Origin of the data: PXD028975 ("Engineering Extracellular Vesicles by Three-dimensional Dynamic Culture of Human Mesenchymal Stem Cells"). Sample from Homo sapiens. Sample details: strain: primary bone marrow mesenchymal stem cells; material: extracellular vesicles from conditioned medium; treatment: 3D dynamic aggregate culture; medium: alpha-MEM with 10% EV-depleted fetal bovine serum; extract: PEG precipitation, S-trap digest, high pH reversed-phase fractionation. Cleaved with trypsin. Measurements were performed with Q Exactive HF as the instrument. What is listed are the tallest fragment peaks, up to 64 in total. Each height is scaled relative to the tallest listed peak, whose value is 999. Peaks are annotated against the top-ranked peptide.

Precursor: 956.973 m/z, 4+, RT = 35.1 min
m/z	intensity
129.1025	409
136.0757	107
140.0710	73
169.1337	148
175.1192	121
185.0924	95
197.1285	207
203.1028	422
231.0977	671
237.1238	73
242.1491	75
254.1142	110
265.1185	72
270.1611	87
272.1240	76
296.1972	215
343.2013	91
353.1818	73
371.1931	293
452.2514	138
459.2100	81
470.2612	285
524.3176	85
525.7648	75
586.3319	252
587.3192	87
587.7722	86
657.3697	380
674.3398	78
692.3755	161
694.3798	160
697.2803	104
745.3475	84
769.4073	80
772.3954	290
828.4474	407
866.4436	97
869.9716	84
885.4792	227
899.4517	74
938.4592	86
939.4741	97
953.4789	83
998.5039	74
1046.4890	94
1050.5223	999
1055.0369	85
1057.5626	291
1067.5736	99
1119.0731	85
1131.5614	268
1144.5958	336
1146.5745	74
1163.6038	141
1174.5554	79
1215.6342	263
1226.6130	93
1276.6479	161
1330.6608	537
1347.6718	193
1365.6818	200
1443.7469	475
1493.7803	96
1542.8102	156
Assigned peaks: 175.1192 [y1], 692.3755 [y6], 866.4436 [y8], 953.4789 [y9], 1050.5223 [y10], 525.7648 [y10++], 1163.6038 [y11], 1365.6818 [y12], 1493.7803 [y13], 1055.0369 [y19++], 1119.0731 [y20++], 1276.6479 [y23++], 231.0977 [b2], 459.2100 [b4], 899.4517 [b8], 1046.4890 [b9], 1174.5554 [b10], 587.7722 [b10++], 745.3475 [b13++], 1146.5745 [y11-NH3], 1347.6718 [y12-H2O], 674.3398 [y12-H2O++], 203.1028 [a2], 254.1142 [PSS-H2O internal], 272.1240 [PSS internal], 371.1931 [SSPV internal], 136.0757 [Imm-Y]
Matches:
#1 TEIDKPSQM(ox)QVTDVQDNSISVKW(ox)LPSSSPVTGYR (fairly confident, 85%)
Mods: oxidation on M9 and oxidation on W23
Chemical formula: C164H262N44O59S
Theoretical neutral mass: 3823.8574 Da
Matched intensity: 41%
From protein: Fibronectin (FN1, P02751)
Residues the ladder does not order: T1-E2, I3-D4, K5-Q8, T12-D13, D16-V21, P29-Y33